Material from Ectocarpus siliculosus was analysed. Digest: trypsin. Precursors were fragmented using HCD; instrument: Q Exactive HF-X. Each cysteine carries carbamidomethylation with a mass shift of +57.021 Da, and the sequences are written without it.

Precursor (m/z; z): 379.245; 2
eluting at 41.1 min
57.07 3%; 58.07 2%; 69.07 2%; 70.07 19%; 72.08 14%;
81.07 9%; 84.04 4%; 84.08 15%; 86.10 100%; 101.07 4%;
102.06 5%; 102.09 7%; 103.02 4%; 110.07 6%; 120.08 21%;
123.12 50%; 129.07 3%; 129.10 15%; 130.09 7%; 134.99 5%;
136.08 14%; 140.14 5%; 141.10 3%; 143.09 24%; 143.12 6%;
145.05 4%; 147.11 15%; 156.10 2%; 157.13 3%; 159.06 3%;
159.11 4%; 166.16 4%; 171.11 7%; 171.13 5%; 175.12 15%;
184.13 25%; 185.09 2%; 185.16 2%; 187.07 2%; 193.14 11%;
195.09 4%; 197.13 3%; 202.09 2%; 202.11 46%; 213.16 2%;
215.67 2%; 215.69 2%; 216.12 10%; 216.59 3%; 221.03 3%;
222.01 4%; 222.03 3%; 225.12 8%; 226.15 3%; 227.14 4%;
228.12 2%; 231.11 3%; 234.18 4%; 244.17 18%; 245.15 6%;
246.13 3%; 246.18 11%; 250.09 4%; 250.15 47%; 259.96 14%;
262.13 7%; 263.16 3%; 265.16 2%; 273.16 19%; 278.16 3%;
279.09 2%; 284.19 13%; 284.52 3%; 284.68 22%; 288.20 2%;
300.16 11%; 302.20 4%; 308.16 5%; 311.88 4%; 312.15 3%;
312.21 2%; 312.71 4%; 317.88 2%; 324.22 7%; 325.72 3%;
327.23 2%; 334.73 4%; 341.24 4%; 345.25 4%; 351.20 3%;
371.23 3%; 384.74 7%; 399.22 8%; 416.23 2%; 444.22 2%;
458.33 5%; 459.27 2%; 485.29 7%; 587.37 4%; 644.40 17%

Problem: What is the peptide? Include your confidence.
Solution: LGELVVK
Probability correct: 98%
Close rivals: -

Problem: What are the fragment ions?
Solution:
mz,ion
147.11,y1
246.18,y2
345.25,y3
458.33,y4
587.37,y5
644.40,y6
171.11,b2
300.16,b3
129.10,y1-H2O
130.09,y1-NH3
143.12,a2
399.22,internal GELV
72.08,imm. V
84.04,imm. E-H2O
84.08,imm. K-NH3
86.10,imm. L/I
102.06,imm. E

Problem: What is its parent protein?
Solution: Uncharacterized protein (Esi_0016_0201, D7FLP8), residues 59 to 65.

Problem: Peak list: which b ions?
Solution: b2 and b3.

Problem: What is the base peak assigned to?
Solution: Identity of m/z 86.10: imm. L/I - the immonium ion of leucine or isoleucine.